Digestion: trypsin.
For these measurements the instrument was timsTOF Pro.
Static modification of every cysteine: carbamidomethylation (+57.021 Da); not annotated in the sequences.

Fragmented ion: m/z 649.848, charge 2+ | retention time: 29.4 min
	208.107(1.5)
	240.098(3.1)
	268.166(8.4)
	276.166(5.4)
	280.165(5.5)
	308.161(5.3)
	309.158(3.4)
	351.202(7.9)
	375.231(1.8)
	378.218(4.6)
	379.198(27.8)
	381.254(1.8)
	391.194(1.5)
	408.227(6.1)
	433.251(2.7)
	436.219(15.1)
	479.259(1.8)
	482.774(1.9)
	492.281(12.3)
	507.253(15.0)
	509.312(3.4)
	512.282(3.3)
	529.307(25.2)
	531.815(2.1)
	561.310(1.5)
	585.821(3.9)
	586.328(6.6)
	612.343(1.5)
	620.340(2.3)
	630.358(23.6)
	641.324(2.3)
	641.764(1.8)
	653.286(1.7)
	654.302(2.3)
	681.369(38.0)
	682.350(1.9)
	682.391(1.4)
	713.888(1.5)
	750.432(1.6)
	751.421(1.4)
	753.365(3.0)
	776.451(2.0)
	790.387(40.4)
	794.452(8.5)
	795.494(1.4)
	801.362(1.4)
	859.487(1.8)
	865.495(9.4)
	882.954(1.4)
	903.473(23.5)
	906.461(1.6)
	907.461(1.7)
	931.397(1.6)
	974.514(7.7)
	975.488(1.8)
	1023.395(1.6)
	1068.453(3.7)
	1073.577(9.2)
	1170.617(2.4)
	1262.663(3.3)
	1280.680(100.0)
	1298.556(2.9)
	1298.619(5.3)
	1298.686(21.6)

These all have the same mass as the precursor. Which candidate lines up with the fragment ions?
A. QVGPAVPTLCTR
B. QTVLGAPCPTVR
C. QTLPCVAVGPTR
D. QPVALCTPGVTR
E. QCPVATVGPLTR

Option D: QPVALCTPGVTR.

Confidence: almost certain
Interpreted peaks: {"y2": 276.17, "y3": 375.23, "y5": 529.31, "y6": 630.36, "y7": 790.39, "y8": 903.47, "y9": 974.51, "y10": 1073.58, "y11": 1170.62, "y11++": 585.82, "b5": 509.31, "y5-NH3": 512.28, "y6-H2O": 612.34, "b2-H2O": 208.11, "b3-NH3": 308.16, "b4-H2O": 378.22, "b4-NH3": 379.20, "b5-NH3": 492.28, "b7-NH3": 753.37, "b9-H2O": 906.46, "prec-NH3++": 641.32, "prec": 1298.69, "internal PVA": 268.17, "b9-H2O isotope": 907.46}